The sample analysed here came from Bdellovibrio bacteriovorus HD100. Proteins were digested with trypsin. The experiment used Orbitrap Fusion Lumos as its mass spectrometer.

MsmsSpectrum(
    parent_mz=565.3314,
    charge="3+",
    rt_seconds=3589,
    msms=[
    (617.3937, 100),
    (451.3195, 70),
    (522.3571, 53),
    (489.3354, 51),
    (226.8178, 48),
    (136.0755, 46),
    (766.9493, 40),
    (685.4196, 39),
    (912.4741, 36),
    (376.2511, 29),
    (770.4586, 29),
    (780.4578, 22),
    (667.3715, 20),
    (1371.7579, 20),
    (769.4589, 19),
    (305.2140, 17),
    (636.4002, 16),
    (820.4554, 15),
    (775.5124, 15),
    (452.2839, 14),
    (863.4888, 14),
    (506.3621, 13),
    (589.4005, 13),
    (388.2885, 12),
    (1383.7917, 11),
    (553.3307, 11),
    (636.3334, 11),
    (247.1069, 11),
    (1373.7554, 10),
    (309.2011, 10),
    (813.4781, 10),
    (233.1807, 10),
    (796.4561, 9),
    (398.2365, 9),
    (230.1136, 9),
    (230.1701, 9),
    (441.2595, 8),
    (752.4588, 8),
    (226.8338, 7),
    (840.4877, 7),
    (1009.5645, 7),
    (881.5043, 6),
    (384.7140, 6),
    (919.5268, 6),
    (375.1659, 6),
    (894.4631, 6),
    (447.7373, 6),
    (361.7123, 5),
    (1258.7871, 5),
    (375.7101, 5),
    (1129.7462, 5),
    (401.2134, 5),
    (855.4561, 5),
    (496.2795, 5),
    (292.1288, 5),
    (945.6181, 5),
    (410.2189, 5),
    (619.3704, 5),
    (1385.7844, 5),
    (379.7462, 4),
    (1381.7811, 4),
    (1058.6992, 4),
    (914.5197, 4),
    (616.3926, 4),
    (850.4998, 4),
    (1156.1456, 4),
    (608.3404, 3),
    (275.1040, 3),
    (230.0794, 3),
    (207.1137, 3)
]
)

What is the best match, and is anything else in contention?
[TMTpro]-ALQYTQYAK[TMTpro] - high

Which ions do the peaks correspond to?
451.3195: y1
522.3571: y2
685.4196: y3
813.4781: y4
914.5197: y5
376.2511: b1
489.3354: b2
617.3937: b3
780.4578: b4
881.5043: b5
1009.5645: b6
796.4561: y4-NH3
863.4888: b5-H2O
589.4005: a3
752.4588: a4
230.1136: internal-TQ
292.1288: internal-QY
136.0755: Y immonium
305.2140: whole tag